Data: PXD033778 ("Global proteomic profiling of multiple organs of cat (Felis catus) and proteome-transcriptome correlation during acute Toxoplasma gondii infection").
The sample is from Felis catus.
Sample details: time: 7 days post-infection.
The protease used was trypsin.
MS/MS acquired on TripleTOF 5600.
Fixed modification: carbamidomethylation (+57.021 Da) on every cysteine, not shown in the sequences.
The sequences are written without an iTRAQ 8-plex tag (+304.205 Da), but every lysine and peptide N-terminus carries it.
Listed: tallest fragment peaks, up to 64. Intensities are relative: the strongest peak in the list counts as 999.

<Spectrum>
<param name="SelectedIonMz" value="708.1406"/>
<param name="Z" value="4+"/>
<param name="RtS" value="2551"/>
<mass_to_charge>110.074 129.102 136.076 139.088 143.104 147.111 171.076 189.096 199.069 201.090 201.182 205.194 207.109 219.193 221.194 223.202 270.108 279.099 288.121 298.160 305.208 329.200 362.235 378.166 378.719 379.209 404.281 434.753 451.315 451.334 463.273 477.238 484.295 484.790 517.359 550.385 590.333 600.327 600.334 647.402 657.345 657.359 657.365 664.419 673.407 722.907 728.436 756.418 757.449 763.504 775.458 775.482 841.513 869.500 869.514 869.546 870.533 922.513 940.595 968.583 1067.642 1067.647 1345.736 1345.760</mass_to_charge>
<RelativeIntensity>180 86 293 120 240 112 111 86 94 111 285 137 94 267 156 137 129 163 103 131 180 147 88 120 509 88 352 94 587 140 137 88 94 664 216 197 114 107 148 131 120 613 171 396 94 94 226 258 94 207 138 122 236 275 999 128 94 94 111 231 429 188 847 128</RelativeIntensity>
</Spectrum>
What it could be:
1) GTHGVIVVYDVTSAESFVNVK [almost certain, 99%]
Chemical formula: C114[13C]14H205N31[15N]2O38; Precursor error: -7.1 ppm; Explained intensity: 53%; Bonds covered: 14 of 20; Measured neutral mass: 2828.533 Da; Order not fixed by the main ion series: Y9-D10, T12-F17
Fragment ions: 136.076 imm(Y) | 270.108 internal SAE-H2O | 279.099 internal YD | 288.121 internal SAE | 362.235 b1 | 378.166 internal VYD | 378.719 b5²⁺ | 451.315 y1 | 463.273 b2 | 484.790 b7²⁺ | 550.385 y2 | 590.333 y8-H2O²⁺ | 600.334 b3 | 647.402 y3-NH3 | 657.365 b4 | 664.419 y3 | 722.907 b11²⁺ | 728.436 a5 | 756.418 b5 | 763.504 y4 | 841.513 a6 | 869.514 b6 | 968.583 b7 | 1067.647 b8 | 1345.736 b10